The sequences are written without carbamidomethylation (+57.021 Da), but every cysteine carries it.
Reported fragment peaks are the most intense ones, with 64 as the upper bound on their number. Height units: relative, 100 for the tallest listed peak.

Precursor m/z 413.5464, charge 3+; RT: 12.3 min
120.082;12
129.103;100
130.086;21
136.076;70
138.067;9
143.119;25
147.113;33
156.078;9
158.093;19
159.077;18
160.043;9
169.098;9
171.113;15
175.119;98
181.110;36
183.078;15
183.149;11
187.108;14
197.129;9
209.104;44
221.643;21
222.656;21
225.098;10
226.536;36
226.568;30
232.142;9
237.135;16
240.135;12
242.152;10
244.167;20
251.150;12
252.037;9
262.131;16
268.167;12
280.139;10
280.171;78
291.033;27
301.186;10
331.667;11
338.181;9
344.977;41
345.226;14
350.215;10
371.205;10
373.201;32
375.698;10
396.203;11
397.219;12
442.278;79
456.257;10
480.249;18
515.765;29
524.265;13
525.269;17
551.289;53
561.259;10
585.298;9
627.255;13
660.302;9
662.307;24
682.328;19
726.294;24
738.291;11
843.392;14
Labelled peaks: y1 +R = 175.119, y3(2+) +RL = 222.656, y4(2+) +D = 280.171, y6(2+) +AD = 373.201, y8(2+) +VD = 480.249, y9(2+) +A = 515.765, y10(2+) +A = 551.289, b2 +HA = 209.104, b3 +A = 280.139, y1-NH3 = 158.093, y7-NH3 = 843.392, b3-H2O = 262.131, a2 = 181.110, internal-AAV = 242.152
Match: HAAVDADDRLR
How sure: 0.99
Runners-up: none in contention
Modified residues: none | Monoisotopic mass: 1237.6163 Da | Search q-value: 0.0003 | Source protein: NAD-binding protein (FOMPIDRAFT_162706, S8DME1) | Position in protein: 69-79 | Neutral mass: 1237.617 Da | Residues the ladder does not order: V4-D5, A6-D7, R9-L10

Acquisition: Derived from Fomitopsis pinicola. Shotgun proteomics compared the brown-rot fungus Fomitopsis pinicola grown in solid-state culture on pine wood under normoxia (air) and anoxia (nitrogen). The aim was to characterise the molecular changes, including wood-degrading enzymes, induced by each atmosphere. Digestion protease: trypsin. Instrument: Orbitrap Exploris 480.